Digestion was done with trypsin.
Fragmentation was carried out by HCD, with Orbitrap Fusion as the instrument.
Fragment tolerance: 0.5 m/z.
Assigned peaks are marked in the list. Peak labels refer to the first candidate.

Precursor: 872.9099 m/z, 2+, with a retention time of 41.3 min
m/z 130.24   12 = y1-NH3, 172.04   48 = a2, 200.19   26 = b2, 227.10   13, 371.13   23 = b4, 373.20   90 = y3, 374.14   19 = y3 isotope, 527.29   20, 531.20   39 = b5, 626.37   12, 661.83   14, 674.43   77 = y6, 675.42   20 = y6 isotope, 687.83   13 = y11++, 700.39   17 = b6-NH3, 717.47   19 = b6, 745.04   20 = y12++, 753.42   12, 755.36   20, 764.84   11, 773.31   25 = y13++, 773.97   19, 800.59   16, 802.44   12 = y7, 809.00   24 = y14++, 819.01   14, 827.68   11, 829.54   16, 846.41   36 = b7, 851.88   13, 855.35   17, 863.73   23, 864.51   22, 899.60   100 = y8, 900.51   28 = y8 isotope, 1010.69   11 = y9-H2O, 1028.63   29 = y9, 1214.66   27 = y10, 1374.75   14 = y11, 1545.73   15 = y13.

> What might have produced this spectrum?
[Carbamidomethyl]-AAGNC[Carbamidomethyl]WEPKPGFPEK
Posterior probability: 85%
Not ruled out: anything else - 15%

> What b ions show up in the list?
b2, b4, b5, b6 and b7.